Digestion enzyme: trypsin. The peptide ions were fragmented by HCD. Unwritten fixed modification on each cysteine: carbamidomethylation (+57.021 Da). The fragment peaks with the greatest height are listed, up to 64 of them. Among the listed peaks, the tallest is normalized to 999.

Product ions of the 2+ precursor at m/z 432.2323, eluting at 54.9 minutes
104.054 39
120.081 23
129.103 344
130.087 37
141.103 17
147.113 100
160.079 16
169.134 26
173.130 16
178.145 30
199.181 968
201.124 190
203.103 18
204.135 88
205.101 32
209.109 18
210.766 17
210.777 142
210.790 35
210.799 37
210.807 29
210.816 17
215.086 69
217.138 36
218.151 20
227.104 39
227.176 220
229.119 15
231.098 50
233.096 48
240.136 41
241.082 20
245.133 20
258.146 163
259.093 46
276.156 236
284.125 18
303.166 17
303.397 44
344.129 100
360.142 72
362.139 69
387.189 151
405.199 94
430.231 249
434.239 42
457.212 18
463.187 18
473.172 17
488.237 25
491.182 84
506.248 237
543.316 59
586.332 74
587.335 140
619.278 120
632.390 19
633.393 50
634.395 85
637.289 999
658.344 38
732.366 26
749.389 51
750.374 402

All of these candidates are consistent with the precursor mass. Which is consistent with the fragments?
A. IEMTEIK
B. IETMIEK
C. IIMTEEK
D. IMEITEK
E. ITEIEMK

Candidate C: IIMTEEK. In terms of matched b and y ions, the counts are 2 for A, 3 for B, 7 for C, 4 for D and 2 for E.

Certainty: high, 99%
Peak identities:
y1+	147.113
y2+	276.156
y3+	405.199
y4+	506.248
y5+	637.289
y6+	750.374
b2+	227.176
y1-H2O+	129.103
y1-NH3+	130.087
y2-H2O+	258.146
y3-H2O+	387.189
y4-H2O+	488.237
y5-H2O+	619.278
y6-H2O+	732.366
a2+	199.181
TE-CO internal	203.103
MT-CO internal	205.101
MT-H2O internal	215.086
IM-CO internal	217.138
TE internal	231.098
MT internal	233.096
EE-H2O internal	241.082
IM internal	245.133
EE internal	259.093
MTE-H2O internal	344.129
TEE internal	360.142
MTE internal	362.139
MTEE internal	491.182
imm M	104.054